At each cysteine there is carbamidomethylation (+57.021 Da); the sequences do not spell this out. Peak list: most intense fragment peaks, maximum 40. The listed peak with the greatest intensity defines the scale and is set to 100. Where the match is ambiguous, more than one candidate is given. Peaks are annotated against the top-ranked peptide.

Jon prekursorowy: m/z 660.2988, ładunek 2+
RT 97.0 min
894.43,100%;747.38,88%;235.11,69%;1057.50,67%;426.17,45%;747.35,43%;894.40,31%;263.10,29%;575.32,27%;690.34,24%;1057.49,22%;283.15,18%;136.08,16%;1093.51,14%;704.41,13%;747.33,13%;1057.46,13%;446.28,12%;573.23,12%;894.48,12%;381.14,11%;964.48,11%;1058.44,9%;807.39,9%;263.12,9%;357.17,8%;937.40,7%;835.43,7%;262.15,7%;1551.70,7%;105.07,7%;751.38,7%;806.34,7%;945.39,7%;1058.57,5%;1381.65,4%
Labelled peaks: 235.11 = a2, 262.15 = y2, 263.10 = b2, 426.17 = b3, 446.28 = y4, 573.23 = b4, 575.32 = y5, 690.34 = y6, 747.35 = y7, 894.43 = y8, 1057.50 = y9, 1058.44 = b9
Best match: DFYFGDEALSR 0.99
PTMs: none
Precursor error: +0.0 ppm
Organism: Fasciola hepatica
Precursor neutral mass: 1318.583 Da
Order taken from the database: D1-F2, A8-L9, S10-R11

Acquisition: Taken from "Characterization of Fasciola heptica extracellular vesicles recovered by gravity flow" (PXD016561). Taxonomy: Fasciola hepatica. Sample conditions: material: extracellular vesicles from excretory-secretory products; time: adult stage, 5 h culture; extract: gravity flow dialysis isolation. Enzymatic digestion was performed using trypsin.